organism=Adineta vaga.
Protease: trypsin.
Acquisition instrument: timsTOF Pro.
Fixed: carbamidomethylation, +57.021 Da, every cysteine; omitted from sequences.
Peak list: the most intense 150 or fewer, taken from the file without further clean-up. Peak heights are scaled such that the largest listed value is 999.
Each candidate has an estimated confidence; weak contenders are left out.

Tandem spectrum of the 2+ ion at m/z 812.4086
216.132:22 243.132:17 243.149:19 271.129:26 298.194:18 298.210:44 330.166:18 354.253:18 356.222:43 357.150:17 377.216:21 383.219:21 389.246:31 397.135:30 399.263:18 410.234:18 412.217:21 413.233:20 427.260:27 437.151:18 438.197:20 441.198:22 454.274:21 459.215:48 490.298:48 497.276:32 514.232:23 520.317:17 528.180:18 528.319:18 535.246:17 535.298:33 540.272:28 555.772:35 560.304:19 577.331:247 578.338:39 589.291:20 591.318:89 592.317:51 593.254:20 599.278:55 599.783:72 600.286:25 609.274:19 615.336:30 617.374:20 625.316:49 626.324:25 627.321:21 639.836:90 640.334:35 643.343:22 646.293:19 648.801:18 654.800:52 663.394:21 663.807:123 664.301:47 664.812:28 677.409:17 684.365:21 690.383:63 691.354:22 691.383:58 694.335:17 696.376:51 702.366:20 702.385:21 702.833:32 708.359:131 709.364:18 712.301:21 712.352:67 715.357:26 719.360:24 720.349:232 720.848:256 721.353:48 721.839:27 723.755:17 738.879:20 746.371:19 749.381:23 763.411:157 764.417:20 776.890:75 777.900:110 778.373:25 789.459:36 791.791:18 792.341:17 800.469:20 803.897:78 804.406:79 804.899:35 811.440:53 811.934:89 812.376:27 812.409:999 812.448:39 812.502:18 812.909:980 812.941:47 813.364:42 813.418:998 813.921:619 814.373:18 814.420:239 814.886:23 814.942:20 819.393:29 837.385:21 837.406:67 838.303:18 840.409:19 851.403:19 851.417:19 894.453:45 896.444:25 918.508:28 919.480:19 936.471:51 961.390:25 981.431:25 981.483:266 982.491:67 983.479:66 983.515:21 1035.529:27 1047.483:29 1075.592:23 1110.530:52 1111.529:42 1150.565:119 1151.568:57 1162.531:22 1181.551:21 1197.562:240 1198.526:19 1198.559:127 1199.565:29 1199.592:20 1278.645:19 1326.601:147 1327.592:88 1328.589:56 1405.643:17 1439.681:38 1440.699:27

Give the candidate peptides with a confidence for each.
ALLESESMWSTNKK (prob. 99%)

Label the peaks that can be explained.
b3 (298.21), internal LES (330.17), y3 (389.25), a4 (399.26), b4 (427.26), y4 (490.30), y9 2+ (555.77), y5-NH3 (560.30), y5 (577.33), y5 isotope (578.34), y10 2+ (599.28), y10 2+ isotope (599.78), y10 2+ 2nd isotope (600.29), a6 (615.34), b6-H2O (625.32), b6-H2O isotope (626.32), b6 (643.34), y11-H2O 2+ (654.80), y11 2+ (663.81), b7-H2O (712.35), y12 2+ (720.35), y12 2+ isotope (720.85), y12 2+ 2nd isotope (721.35), y6-NH3 (746.37), y6 (763.41), y6 isotope (764.42), y13 2+ (776.89), p-NH3 2+ (803.90), p 2+ (812.41), p 2+ isotope (812.91), p 2+ 2nd isotope (813.42), p 2+ 3rd isotope (813.92), y7 (894.45), y8 (981.48), y8 isotope (982.49), b9 (1047.48), y9 (1110.53), y9 isotope (1111.53), y10 (1197.56), y10 isotope (1198.56), y10 2nd isotope (1199.57), y11 (1326.60), y12 (1439.68)